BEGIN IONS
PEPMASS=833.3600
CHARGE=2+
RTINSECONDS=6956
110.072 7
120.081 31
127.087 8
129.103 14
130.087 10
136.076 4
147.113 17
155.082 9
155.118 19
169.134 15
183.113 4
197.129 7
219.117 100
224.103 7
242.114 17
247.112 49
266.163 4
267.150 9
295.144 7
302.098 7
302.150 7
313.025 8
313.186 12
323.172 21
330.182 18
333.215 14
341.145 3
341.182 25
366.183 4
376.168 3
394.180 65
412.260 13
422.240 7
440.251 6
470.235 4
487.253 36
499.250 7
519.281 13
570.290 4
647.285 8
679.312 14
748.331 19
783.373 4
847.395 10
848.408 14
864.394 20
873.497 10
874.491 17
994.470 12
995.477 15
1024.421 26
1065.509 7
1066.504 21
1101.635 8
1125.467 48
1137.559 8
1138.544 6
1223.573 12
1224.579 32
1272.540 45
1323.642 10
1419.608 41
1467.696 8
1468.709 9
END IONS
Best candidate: M[Oxidation]VFFTC[Carbamidomethyl]NAC[Carbamidomethyl]GESVK
Posterior probability: 0.99
Intensity explained: 53%; Bonds covered: 9 of 13; Observed mass: 1664.705 Da; Residues the ladder does not order: M1-V2, N7-A8, G10-E11, S12-V13
Peaks accounted for:
219.117 → a2+
394.180 → b3+
247.112 → b2+
1125.467 → y10+
1272.540 → y11+
1419.608 → y12+
120.081 → immonium F
1024.421 → y9+
864.394 → y8+
330.182 → b3-CH4SO+
147.113 → y1+
333.215 → y3+
129.103 → y1-H2O+
679.312 → y6+
519.281 → y5+
130.087 → y1-NH3+
267.150 → int FF-CO
295.144 → int FF
183.113 → b2-CH4SO+
366.183 → a3+
376.168 → b3-H2O+
Likely co-fragmented peptide: VPGSVSAAFVTC[Carbamidomethyl]PNEK/2 at m/z 831.91, with b2+ 197.129, b4+ 341.182, b5+ 440.251, y4+ 487.253, y5+ 647.285, y6+ 748.331, y7+ 847.395, y8+ 994.470, y9+ 1065.509, y11+ 1223.573

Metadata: Sample: Homo sapiens. Experimental condition: strain: HEK293T; material: cells; method: Q Exactive, data-dependent MS/MS. Digest: trypsin. Fragment ions were generated by HCD.